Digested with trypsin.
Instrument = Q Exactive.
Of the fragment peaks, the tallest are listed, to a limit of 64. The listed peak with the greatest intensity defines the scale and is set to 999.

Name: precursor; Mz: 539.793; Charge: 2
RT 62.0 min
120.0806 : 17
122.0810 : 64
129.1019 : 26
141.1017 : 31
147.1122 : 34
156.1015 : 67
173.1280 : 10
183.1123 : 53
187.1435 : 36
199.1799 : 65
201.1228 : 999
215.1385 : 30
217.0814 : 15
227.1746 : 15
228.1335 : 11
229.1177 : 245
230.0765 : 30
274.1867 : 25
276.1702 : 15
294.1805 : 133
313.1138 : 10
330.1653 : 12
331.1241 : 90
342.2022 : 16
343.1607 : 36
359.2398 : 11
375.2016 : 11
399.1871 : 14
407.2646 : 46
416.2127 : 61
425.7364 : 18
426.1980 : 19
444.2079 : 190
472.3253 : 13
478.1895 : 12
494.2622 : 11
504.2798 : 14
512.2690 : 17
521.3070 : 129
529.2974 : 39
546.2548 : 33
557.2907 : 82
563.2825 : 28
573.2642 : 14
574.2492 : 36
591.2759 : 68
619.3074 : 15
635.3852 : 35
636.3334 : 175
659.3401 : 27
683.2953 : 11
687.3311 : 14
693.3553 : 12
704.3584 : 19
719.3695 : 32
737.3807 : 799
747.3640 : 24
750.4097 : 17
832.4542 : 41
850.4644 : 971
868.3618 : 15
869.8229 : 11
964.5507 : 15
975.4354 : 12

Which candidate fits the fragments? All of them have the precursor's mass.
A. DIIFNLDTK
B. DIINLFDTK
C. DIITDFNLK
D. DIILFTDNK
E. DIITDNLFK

The answer is E, DIITDNLFK.

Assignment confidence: 0.99
Identified fragments: 147.1122 [y1], 294.1805 [y2], 407.2646 [y3], 521.3070 [y4], 636.3334 [y5], 737.3807 [y6], 850.4644 [y7], 425.7364 [y7^2+], 229.1177 [b2], 342.2022 [b3], 129.1019 [y1-H2O], 276.1702 [y2-H2O], 504.2798 [y4-NH3], 619.3074 [y5-NH3], 719.3695 [y6-H2O], 832.4542 [y7-H2O], 201.1228 [a2], 187.1435 [int IT-CO], 199.1799 [int II-CO], 215.1385 [int IT], 217.0814 [int TD], 227.1746 [int II], 228.1335 [int NL], 230.0765 [int DN], 313.1138 [int TDN-H2O], 330.1653 [int ITD], 331.1241 [int TDN], 343.1607 [int DNL], 375.2016 [int NLF], 444.2079 [int ITDN], 120.0806 [imm. F]